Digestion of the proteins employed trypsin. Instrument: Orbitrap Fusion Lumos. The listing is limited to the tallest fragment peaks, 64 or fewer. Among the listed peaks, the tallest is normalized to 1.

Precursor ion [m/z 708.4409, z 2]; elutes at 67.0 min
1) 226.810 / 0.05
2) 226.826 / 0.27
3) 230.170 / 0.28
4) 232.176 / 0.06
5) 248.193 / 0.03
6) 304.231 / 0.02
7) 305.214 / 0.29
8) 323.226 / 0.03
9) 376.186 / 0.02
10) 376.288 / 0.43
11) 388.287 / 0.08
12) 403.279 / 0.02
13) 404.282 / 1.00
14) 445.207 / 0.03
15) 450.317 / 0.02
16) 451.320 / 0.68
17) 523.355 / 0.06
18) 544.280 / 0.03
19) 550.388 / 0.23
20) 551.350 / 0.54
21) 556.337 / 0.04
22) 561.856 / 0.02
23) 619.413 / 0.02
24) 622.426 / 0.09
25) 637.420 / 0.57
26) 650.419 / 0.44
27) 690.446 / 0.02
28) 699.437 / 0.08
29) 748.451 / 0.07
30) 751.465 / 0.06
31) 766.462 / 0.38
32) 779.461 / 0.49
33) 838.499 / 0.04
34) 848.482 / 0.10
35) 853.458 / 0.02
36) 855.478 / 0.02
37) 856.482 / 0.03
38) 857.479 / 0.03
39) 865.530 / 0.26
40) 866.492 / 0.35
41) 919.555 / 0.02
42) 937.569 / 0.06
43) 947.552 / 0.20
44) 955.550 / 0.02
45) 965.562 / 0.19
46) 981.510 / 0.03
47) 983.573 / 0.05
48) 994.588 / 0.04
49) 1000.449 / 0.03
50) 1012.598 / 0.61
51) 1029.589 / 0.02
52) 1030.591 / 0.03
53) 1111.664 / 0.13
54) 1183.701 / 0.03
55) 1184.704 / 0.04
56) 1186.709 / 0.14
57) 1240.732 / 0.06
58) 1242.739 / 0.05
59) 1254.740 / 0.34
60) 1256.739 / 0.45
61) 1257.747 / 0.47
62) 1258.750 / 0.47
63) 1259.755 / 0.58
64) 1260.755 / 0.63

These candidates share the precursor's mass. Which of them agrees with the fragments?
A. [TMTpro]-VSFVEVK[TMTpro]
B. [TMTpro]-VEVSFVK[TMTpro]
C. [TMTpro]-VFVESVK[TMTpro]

Answer: C, [TMTpro]-VFVESVK[TMTpro]. Number of matched b and y ions: 6 for A, 6 for B and 12 for C.

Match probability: 0.99
Peak labels:
404.282 b(1)
451.320 y(1)
1012.598 y(6)
637.420 y(3)
551.350 b(2)
779.461 b(4)
650.419 b(3)
376.288 a(1)
766.462 y(4)
866.492 b(5)
305.214 cleaved tag
865.530 y(5)
550.388 y(2)
947.552 b(6)-H2O
965.562 b(6)
848.482 b(5)-H2O
622.426 a(3)
699.437 parent-H2O(2+)
748.451 y(4)-H2O
523.355 a(2)
937.569 a(6)
751.465 a(4)
838.499 a(5)
994.588 y(6)-H2O
619.413 y(3)-H2O
376.186 int(FVE)